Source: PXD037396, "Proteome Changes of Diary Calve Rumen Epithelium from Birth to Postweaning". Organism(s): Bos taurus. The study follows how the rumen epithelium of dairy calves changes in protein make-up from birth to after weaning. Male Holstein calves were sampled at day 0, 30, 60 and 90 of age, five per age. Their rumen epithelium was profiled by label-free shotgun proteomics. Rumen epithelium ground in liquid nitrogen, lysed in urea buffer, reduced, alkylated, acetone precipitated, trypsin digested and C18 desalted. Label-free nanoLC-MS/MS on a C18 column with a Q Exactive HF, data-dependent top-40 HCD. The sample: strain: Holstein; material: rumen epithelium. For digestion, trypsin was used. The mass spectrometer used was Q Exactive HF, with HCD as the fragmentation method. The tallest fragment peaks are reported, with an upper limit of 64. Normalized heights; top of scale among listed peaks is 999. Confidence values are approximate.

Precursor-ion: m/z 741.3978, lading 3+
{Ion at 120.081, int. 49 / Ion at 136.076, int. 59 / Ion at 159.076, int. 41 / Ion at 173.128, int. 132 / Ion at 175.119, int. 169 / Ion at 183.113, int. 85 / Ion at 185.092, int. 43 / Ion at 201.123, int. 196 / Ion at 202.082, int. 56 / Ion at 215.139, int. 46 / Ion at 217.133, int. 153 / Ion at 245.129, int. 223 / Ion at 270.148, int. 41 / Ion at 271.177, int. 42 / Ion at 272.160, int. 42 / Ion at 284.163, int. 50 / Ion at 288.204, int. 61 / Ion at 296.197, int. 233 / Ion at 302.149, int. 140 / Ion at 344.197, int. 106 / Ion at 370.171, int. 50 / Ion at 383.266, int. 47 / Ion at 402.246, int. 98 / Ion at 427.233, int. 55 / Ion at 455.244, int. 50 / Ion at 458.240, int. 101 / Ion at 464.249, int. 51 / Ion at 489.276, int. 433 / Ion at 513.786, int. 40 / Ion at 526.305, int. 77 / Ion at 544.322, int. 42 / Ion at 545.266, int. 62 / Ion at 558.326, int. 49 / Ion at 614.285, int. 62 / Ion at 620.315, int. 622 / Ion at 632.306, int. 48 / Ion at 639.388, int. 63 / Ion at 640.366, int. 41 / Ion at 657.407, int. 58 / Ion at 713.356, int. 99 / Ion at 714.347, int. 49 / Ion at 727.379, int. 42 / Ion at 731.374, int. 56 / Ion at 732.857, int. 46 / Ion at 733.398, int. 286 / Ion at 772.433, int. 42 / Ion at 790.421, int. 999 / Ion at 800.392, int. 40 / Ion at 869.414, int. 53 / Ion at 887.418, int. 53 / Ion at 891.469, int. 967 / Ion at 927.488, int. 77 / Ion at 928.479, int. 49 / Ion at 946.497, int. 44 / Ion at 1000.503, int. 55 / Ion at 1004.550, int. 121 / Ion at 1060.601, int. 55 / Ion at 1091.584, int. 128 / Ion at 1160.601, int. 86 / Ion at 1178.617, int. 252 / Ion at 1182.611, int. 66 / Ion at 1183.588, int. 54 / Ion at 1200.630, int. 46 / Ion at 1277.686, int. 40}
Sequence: ISLPFVNSSVSSLTGLMSNIR (almost certain)
Mods: none
Chemical formula: C97H164N26O31S
Theoretical neutral mass: 2221.1777 Da
Intensity explained: 80%
Bond coverage: 14 of 20
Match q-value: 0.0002
Protein: BPI fold containing family A, member 2C (BSP30C, Q0PH99)
Position in protein: 180-200
What each peak is: y1+ +R at 175.12, y2+ +I at 288.20, y3+ +N at 402.25, y4+ +S at 489.28, y5+ +M at 620.32, y6+ +L at 733.40, y7+ +G at 790.42, y8+ +T at 891.47, y9+ +L at 1004.55, y10+ +S at 1091.58, y11+ +S at 1178.62, y12+ +V at 1277.69, b2+ +IS at 201.12, b5+ +LPF at 558.33, y2-NH3+ at 271.18, y5-NH3++ at 302.15, y11-H2O+ at 1160.60, b2-H2O+ at 183.11, b3-H2O+ at 296.20, b6-H2O+ at 639.39, b9-H2O+ at 927.49, b9-NH3+ at 928.48, b12-H2O+ at 1200.63, a2+ at 173.13, internal-TG at 159.08, internal-NS at 202.08, internal-LT at 215.14, internal-PF-CO at 217.13, internal-PF at 245.13, internal-LTG at 272.16, internal-PFV at 344.20, internal-PFVN at 458.24, internal-PFVNSS at 632.31, immonium F at 120.08